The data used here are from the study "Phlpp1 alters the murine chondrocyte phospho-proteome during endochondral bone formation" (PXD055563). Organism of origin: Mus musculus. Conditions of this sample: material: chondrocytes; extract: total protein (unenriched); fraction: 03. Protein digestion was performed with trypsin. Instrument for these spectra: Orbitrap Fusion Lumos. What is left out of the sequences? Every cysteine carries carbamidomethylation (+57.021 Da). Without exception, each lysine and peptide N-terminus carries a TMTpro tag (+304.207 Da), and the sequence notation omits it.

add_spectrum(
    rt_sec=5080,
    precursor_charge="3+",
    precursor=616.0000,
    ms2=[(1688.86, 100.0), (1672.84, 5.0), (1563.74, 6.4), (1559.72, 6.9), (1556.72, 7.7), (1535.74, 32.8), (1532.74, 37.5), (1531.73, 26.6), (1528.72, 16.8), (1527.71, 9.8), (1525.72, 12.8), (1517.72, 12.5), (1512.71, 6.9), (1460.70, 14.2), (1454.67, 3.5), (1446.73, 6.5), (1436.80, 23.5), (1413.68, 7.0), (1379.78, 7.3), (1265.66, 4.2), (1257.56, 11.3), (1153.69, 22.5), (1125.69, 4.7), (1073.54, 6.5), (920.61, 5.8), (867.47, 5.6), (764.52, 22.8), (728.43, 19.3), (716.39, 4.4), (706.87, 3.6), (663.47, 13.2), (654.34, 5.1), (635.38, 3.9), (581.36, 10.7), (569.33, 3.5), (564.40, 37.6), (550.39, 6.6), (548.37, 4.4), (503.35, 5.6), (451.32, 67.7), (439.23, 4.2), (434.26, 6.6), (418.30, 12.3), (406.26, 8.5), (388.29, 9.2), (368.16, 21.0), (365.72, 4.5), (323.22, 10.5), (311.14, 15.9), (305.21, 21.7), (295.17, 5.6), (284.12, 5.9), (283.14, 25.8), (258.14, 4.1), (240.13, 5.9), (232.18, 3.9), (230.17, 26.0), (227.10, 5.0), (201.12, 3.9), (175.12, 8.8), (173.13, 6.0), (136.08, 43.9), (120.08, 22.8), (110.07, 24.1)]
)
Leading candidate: no reliable match
Observed mass: 1844.978 Da